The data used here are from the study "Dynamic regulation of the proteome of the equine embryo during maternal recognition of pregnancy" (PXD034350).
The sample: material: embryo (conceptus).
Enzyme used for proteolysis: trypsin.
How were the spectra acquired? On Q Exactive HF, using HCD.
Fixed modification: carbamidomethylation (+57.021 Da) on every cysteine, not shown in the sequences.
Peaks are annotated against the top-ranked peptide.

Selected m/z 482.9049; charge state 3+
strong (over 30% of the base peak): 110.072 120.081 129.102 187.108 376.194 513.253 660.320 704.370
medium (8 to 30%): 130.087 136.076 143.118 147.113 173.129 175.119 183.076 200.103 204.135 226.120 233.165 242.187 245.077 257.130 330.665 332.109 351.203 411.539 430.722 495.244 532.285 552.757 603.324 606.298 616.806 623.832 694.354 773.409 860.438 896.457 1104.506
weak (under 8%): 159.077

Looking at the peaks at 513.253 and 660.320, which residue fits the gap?
The gap equals 147.067 and corresponds to phenylalanine (F), which has a residue mass of 147.068.

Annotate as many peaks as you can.
175.119  y1 +R
376.194  y3 +SN
513.253  y4 +H
257.130  y4²⁺
660.320  y5 +F
330.665  y5²⁺
773.409  y6 +L
860.438  y7 +S
430.722  y7²⁺
495.244  y8²⁺ +E
1104.506  y9 +D
552.757  y9²⁺
616.806  y10²⁺ +K
411.539  y10³⁺
187.108  a2
245.077  internal-DE
332.109  internal-DES
110.072  imm(H)
120.081  imm(F)

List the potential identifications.
DVKDESLFHSNR
Certainty: high, 99%
Alternatives: none found